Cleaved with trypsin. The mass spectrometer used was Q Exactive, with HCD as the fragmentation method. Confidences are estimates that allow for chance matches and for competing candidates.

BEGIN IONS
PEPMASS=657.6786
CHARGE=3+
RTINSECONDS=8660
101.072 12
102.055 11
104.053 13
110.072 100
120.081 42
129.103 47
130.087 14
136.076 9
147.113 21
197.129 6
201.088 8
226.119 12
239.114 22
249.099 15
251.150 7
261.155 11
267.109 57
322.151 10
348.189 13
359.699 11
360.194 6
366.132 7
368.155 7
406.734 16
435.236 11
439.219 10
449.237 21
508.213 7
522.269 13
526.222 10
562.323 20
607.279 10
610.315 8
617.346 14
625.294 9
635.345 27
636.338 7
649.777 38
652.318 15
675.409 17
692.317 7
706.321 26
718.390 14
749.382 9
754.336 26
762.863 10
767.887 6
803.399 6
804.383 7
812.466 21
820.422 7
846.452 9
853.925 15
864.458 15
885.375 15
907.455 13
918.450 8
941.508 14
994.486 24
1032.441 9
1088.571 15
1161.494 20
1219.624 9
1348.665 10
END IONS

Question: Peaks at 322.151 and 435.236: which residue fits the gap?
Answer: The peaks are 113.085 apart, matching leucine or isoleucine (L/I) with residue mass 113.084.

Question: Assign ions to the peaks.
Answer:
y1	147.113
y3	439.219
y6	749.382
y7	820.422
y8	907.455
y9	994.486
b3	322.151
b4	435.236
b5	522.269
b8	864.458
y1-H2O	129.103
y1-NH3	130.087
y7-NH3	803.399
b6-H2O	617.346
b7-H2O	718.390
b7-H2O++	359.699
b8-H2O	846.452
internal PVY	360.194
imm. Q	101.072
imm. E	102.055
imm. H	110.072
imm. Y	136.076

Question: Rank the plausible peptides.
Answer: (ac)-AAHLSLTQLSSANPVYEK
Chance of being right: 99%
Likely co-fragmented peptide: HETASVEMFEHLITSNK (3+), giving y2 261.155, b2 267.109, y3 348.189, b3 368.155, y4 449.237, y5 562.323, b6 625.294, y6 675.409, b7 754.336, y7 812.466, b8 885.375, y8 941.508, b9 1032.441, y9 1088.571, b10 1161.494, y10 1219.624, y11 1348.665